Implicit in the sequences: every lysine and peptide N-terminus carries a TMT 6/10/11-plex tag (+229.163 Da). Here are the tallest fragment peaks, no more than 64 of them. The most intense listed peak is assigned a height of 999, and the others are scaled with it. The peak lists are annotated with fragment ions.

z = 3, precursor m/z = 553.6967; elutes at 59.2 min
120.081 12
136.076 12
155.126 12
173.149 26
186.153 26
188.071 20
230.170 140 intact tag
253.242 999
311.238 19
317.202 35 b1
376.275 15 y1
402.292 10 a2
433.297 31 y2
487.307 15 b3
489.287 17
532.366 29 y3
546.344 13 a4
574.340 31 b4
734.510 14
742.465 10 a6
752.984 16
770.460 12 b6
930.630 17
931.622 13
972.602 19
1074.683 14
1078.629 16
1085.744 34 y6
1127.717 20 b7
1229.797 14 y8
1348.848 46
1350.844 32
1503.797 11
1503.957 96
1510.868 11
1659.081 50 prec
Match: SIGSPVKVGK, 90%
Elemental formula: C67[13C]12H138N15[15N]3O19 | Calculated monoisotopic mass: 1658.0699 Da | Share of listed intensity explained: 24% | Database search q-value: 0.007 | Protein's organism: Homo sapiens | Precursor neutral mass: 1658.068 Da | Order not shown by the fragments: P5-V6

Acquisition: Sample source (organism): Homo sapiens. The sample: material: colon tissue (tumor and matched normal adjacent tissue); clinical group: colorectal cancer patient; extract: MHC class I immunoprecipitation (W6/32); tmt channels: normal adjacent tissue (126) and tumor (127N). The enzyme used for digestion was trypsin. The mass spectrometer used for acquisition was Orbitrap Exploris 480.